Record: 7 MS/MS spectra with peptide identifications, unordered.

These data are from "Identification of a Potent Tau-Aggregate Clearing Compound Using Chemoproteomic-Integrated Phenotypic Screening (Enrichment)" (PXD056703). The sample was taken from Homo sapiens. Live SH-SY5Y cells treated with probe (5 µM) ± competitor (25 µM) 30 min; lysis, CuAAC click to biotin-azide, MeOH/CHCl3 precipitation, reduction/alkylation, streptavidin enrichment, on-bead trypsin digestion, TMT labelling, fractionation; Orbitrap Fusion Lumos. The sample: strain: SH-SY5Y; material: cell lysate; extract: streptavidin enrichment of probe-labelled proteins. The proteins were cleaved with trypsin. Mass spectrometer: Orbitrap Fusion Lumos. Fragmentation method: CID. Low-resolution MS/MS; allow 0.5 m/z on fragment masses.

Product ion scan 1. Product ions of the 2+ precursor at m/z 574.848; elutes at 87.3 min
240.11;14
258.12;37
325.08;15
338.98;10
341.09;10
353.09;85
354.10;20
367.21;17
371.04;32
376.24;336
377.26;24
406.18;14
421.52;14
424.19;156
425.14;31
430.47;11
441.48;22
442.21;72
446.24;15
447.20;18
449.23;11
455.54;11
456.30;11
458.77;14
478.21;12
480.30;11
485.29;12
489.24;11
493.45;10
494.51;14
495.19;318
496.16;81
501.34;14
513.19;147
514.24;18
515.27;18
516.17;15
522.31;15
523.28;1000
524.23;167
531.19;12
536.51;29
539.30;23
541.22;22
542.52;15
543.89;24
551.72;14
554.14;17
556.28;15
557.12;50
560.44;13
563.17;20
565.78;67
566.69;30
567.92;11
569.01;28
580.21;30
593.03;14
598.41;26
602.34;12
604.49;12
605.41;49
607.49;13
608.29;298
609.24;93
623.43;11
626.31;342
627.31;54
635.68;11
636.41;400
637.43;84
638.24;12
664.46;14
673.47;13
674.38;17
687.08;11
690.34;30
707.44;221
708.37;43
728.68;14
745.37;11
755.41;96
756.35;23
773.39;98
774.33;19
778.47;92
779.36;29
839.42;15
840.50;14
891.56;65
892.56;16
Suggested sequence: EQLAAIFK(+229.16)
Est. probability: 0.99
Other contenders: -
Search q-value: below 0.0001
Organism: Homo sapiens
Observed mass: 1147.681 Da
Ion assignments: b2+ 258.12 | b3-H2O+ 353.09 | b3+ 371.04 | y1+ 376.24 | y1+ isotope 377.26 | b4-H2O+ 424.19 | b4+ 442.21 | b5-H2O+ 495.19 | b5-H2O+ isotope 496.16 | b5+ 513.19 | b5+ isotope 514.24 | y2+ 523.28 | y2+ isotope 524.23 | precursor-H2O++ 565.78 | a6+ 598.41 | b6-H2O+ 608.29 | b6-H2O+ isotope 609.24 | b6+ 626.31 | b6+ isotope 627.31 | y3+ 636.41 | y3+ isotope 637.43 | y4-NH3+ 690.34 | y4+ 707.44 | y4+ isotope 708.37 | b7-H2O+ 755.41 | b7+ 773.39 | b7+ isotope 774.33 | y5+ 778.47 | y5+ isotope 779.36 | y6+ 891.56 | y6+ isotope 892.56

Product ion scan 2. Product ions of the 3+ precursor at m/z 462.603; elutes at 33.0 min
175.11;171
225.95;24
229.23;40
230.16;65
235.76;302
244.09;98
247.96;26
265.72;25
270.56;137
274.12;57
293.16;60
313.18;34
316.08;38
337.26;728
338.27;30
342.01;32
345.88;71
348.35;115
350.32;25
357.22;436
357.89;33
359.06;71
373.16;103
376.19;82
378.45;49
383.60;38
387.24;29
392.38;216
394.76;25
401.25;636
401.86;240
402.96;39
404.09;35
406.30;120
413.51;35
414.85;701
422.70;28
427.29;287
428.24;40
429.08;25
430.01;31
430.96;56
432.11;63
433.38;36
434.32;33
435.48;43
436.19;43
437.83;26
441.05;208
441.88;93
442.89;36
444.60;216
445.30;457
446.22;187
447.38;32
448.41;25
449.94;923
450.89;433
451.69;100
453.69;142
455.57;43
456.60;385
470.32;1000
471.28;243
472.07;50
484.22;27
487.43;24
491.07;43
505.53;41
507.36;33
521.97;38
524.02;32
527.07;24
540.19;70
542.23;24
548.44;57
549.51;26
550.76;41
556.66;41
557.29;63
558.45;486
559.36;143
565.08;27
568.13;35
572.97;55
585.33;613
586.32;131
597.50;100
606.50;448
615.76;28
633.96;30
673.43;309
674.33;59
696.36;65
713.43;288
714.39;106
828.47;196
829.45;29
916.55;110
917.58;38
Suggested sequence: K(+229.16)SLDQDPVVR
Est. probability: 0.95
Other contenders: -
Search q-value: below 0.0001
Organism: Homo sapiens
Observed mass: 1384.787 Da
Ion assignments: y1+ 175.11 | y4++ 235.76 | y2+ 274.12 | y5++ 293.16 | b4++ 337.26 | y6-H2O++ 348.35 | y6++ 357.22 | y3+ 373.16 | b5-H2O++ 392.38 | b5++ 401.25 | y7++ 414.85 | b2-H2O+ 427.29 | b2+ 445.30 | b2+ isotope 446.22 | b6-H2O++ 449.94 | precursor-H2O+++ 456.60 | y4+ 470.32 | b3+ 558.45 | b3+ isotope 559.36 | y5+ 585.33 | y5+ isotope 586.32 | b9-H2O++ 597.50 | b9++ 606.50 | b4+ 673.43 | b4+ isotope 674.33 | y6+ 713.43 | y6+ isotope 714.39 | y7+ 828.47 | y7+ isotope 829.45 | b6+ 916.55 | b6+ isotope 917.58

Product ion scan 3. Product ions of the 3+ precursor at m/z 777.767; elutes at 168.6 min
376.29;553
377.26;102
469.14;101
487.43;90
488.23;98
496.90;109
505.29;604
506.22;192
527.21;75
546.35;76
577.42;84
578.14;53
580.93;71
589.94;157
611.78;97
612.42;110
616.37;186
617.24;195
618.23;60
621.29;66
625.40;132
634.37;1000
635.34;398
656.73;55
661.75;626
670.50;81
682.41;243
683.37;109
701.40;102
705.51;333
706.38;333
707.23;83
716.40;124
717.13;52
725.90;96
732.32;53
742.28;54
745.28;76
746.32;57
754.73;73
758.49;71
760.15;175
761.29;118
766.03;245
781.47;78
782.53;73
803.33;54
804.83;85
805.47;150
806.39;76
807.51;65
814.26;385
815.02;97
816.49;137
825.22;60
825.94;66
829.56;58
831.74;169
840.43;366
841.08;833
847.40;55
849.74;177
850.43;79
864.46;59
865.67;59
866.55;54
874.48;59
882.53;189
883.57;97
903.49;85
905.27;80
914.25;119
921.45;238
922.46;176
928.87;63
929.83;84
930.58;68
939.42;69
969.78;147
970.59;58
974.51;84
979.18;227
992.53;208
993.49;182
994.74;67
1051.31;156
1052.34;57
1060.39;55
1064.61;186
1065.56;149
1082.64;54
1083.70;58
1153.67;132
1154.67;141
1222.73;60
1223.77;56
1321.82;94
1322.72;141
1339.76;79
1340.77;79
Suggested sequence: LVLEQVVTSIASVADTAEEK(+229.16)
Est. probability: 0.99
Other contenders: -
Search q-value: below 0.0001
Organism: Homo sapiens
Observed mass: 2330.279 Da
Ion assignments: y1+ 376.29 | y1+ isotope 377.26 | y7++ 496.90 | y2+ 505.29 | y2+ isotope 506.22 | y8++ 546.35 | b11++ 577.42 | y9++ 589.94 | y3-H2O+ or y10-H2O++ 616.37 | y10++ 625.40 | y3+ 634.37 | y3+ isotope 635.34 | b13++ 670.50 | b6+ 682.41 | b6+ isotope 683.37 | y4+ 705.51 | b7+ 781.47 | b16++ 814.26 | b17-H2O++ 840.43 | b17++ 849.74 | b8-H2O+ 864.46 | b8+ 882.53 | b8+ isotope 883.57 | y6-H2O+ 903.49 | b18++ 914.25 | y6+ 921.45 | y6+ isotope 922.46 | y7-H2O+ 974.51 | y7+ 992.53 | b10-H2O+ 1064.61 | b10-H2O+ isotope 1065.56 | b10+ 1082.64 | b11+ 1153.67 | b12-H2O+ 1222.73 | b12-H2O+ isotope 1223.77 | b13-H2O+ 1321.82 | b13+ 1339.76 | b13+ isotope 1340.77

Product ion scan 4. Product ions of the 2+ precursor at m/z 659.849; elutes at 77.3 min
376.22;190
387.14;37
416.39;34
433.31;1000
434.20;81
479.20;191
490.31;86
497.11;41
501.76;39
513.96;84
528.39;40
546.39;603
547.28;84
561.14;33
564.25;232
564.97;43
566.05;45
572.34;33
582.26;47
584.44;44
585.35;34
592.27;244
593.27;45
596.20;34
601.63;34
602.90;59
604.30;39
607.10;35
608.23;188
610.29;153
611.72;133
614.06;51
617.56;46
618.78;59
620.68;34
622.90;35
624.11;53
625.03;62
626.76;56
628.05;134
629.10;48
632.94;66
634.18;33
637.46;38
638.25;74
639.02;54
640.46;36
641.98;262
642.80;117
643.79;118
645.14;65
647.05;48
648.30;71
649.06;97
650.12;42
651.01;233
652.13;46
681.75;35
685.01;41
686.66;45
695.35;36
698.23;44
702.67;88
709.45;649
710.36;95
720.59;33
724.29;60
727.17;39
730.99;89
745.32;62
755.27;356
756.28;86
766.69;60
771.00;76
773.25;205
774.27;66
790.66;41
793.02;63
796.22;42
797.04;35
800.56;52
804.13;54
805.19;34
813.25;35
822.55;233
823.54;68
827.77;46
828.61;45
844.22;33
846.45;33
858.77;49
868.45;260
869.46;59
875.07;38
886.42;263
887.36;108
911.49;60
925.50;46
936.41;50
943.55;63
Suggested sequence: EYGM(+15.99)IYLGK(+229.16)
Est. probability: 0.99
Other contenders: -
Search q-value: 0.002
Organism: Homo sapiens
Observed mass: 1317.683 Da
Ion assignments: y1+ 376.22 | y2+ 433.31 | y2+ isotope 434.20 | b4-H2O+ 479.20 | b4+ 497.11 | y7++ 513.96 | y3-H2O+ 528.39 | y3+ 546.39 | y3+ isotope 547.28 | b5-H2O+ 592.27 | b5-H2O+ isotope 593.27 | b5+ 610.29 | precursor-H2O++ 651.01 | y4+ 709.45 | y4+ isotope 710.36 | b6-H2O+ 755.27 | b6-H2O+ isotope 756.28 | b6+ 773.25 | b6+ isotope 774.27 | y5+ 822.55 | y5+ isotope 823.54 | b7-H2O+ 868.45 | b7-H2O+ isotope 869.46 | b7+ 886.42 | b7+ isotope 887.36

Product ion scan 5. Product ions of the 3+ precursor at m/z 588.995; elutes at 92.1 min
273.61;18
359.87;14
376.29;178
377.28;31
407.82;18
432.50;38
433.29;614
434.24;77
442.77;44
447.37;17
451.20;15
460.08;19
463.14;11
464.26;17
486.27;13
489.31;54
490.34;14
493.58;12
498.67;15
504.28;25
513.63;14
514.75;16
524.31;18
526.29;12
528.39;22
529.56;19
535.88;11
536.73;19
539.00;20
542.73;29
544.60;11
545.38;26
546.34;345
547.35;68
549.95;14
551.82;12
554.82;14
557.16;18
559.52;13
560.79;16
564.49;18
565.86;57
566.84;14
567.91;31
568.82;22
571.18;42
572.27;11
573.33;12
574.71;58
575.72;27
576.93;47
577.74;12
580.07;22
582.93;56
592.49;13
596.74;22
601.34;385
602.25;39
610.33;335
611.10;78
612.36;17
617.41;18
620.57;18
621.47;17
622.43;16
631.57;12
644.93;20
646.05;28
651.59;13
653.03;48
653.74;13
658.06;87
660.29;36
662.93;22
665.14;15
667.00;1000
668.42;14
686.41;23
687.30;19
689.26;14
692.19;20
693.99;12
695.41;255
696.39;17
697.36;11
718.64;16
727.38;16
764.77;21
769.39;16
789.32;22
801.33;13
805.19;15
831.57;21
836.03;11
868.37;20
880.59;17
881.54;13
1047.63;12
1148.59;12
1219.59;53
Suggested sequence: RTDIFGVEETAIGK(+229.16)
Est. probability: 0.99
Other contenders: -
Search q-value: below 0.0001
Organism: Homo sapiens
Observed mass: 1763.963 Da
Ion assignments: y1+ 376.29 | y1+ isotope 377.28 | y2+ 433.29 | y2+ isotope 434.24 | y3-H2O+ 528.39 | y3+ 546.34 | y3+ isotope 547.35 | b10++ 574.71 | b11-H2O++ 601.34 | b11++ 610.33 | b12-H2O++ 658.06 | b12++ 667.00 | b13++ 695.41 | b7+ 789.32 | b11+ 1219.59

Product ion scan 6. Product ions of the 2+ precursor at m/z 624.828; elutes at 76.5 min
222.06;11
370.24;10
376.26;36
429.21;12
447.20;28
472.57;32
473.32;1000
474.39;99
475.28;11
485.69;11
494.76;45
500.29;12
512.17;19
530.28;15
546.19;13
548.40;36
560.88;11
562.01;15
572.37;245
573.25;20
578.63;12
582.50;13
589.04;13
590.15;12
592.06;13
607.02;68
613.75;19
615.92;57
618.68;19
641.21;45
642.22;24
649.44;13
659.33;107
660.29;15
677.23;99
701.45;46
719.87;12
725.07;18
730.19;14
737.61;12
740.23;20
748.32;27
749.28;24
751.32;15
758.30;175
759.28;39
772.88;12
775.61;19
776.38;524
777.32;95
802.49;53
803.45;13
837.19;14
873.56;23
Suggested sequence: EMWTEVPK(+229.16)
Est. probability: 0.99
Other contenders: -
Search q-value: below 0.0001
Organism: Homo sapiens
Observed mass: 1247.641 Da
Ion assignments: y1+ 376.26 | b3+ 447.20 | y2+ 473.32 | y2+ isotope 474.39 | y6++ 494.76 | b4+ 548.40 | y3+ 572.37 | y3+ isotope 573.25 | precursor-H2O++ 615.92 | b5-H2O+ 659.33 | b5-H2O+ isotope 660.29 | b5+ 677.23 | y4+ 701.45 | a6+ 748.32 | b6-H2O+ 758.30 | b6-H2O+ isotope 759.28 | b6+ 776.38 | b6+ isotope 777.32 | y5+ 802.49 | y5+ isotope 803.45 | b7+ 873.56

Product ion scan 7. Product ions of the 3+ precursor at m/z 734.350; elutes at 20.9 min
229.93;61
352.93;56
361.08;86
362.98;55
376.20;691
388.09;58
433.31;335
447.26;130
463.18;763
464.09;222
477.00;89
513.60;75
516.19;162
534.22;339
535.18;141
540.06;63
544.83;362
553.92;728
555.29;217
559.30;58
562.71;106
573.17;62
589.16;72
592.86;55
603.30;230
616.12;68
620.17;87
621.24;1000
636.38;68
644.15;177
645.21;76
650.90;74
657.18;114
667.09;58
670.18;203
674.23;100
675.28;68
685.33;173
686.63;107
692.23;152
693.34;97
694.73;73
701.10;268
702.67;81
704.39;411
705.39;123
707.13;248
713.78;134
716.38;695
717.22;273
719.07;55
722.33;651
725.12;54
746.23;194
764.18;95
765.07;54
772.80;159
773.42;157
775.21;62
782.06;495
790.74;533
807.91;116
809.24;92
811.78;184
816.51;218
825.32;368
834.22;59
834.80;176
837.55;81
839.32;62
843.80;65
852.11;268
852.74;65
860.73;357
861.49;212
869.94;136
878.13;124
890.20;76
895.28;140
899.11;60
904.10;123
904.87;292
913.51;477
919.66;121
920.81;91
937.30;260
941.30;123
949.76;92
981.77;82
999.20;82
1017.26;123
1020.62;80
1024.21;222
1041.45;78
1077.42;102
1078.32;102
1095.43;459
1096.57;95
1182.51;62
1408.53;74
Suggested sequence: SSQGSSSSTQSAPSETASASK(+229.16)
Est. probability: 0.99
Other contenders: -
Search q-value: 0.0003
Organism: Homo sapiens
Observed mass: 2200.028 Da
Ion assignments: y1+ 376.20 | b5+ 447.26 | y2+ 463.18 | y2+ isotope 464.09 | b6-H2O+ or y3-H2O+ 516.19 | y3+ or b6+ 534.22 | y9++ 553.92 | y10++ 589.16 | y4-H2O+ or b7-H2O+ 603.30 | y4+ or b7+ 621.24 | y5-H2O+ 674.23 | y5+ 692.23 | b16-H2O++ 746.23 | b17-H2O++ or y14-H2O++ 782.06 | b17++ or y14++ 790.74 | b9+ 809.24 | b18-H2O++ or y15-H2O++ 825.32 | y15++ or b18++ 834.80 | b19-H2O++ 860.73 | b19++ 869.94 | y16++ 878.13 | b20++ 913.51 | b10+ 937.30 | y18++ 949.76 | b11+ 1024.21 | b12+ 1095.43 | b12+ isotope 1096.57 | b15+ 1408.53